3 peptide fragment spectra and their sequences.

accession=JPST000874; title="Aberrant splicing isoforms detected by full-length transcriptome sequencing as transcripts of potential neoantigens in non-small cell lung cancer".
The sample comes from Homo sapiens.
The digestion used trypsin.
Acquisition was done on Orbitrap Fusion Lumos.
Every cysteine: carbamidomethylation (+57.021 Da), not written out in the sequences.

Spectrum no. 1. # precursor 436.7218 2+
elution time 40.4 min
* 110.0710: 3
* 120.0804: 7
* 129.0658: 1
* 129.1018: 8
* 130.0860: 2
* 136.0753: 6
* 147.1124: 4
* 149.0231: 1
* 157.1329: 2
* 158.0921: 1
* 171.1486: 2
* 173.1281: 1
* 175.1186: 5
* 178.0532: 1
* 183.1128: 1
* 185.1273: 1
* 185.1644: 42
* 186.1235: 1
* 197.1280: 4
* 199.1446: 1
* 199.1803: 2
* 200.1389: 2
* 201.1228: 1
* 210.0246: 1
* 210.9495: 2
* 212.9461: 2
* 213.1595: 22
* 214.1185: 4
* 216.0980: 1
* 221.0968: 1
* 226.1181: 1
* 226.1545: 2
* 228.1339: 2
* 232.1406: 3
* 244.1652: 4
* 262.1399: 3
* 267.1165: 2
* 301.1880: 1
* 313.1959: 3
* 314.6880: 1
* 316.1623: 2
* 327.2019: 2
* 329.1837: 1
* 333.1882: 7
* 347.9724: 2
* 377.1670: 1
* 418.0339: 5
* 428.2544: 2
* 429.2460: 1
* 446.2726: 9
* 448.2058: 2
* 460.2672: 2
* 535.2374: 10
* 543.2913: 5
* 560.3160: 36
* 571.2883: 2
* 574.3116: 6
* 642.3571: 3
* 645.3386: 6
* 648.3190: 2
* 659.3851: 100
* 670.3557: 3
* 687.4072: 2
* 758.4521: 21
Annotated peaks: y1 = 147.1124, y2 = 262.1399, y3 = 377.1670, y4 = 448.2058, y5 = 535.2374, y6 = 648.3190, y1-H2O = 129.1018, y1-NH3 = 130.0860, a2 = 197.1280
Candidates, best first:
1) [-17.0265]-QILSADDK, 90%
Modified residues: cyclisation to pyroglutamate on the N-terminus
Matched intensity: 10%
Protein's organism: Homo sapiens
Order not shown by the fragments: Q1-I2

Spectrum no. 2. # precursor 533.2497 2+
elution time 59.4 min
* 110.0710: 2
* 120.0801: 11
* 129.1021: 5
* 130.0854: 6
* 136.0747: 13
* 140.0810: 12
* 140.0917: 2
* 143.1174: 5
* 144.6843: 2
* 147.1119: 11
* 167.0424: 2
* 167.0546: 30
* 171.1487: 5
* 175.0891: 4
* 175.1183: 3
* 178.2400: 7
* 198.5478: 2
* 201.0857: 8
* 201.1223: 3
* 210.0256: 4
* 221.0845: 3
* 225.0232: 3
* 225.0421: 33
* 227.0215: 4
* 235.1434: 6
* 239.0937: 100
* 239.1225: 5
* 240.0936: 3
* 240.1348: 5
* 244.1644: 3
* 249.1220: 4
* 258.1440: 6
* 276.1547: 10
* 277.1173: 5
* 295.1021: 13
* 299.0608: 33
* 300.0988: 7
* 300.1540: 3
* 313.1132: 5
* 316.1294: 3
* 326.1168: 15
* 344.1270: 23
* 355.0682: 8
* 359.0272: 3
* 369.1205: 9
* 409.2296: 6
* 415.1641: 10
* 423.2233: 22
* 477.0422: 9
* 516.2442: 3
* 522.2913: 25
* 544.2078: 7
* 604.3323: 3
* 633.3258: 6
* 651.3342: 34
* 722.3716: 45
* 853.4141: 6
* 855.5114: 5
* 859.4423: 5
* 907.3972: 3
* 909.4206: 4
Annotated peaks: y1 = 147.1119, y2 = 276.1547, y3 = 423.2233, y4 = 522.2913, y5 = 651.3342, y6 = 722.3716, y7 = 853.4141, b3 = 344.1270, b4 = 415.1641, b5 = 544.2078, y1-H2O = 129.1021, y1-NH3 = 130.0854, y2-H2O = 258.1440, y5-H2O = 633.3258, b3-H2O = 326.1168, a3 = 316.1294, int(AEV) = 300.1540, immonium F = 120.0801
Candidates, best first:
1) [-17.0265]-QTMAEVFEK, 99%
Modified residues: cyclisation to pyroglutamate on the N-terminus
Matched intensity: 39%
Protein's organism: Homo sapiens
Order not shown by the fragments: Q1-T2

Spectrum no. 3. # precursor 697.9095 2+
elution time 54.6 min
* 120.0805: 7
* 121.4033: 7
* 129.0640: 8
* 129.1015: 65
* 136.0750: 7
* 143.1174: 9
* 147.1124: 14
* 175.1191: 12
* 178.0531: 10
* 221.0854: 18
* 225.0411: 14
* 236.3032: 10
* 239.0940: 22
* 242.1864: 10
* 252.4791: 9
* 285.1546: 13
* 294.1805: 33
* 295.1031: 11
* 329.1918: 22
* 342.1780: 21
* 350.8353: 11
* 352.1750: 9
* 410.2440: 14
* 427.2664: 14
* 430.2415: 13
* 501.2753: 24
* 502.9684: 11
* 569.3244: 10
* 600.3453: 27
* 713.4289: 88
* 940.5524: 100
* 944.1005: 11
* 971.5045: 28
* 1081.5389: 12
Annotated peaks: y1 = 175.1191, y3 = 329.1918, y4 = 430.2415, y5 = 501.2753, y6 = 600.3453, y7 = 713.4289, y9 = 940.5524, b3 = 285.1546, b4 = 342.1780, a2 = 143.1174
Candidates, best first:
1) LGNGINIIVATPGR, 99%
Modified residues: none
Matched intensity: 47%
Protein's organism: Homo sapiens
Order not shown by the fragments: L1-N3, N6-I7, P12-G13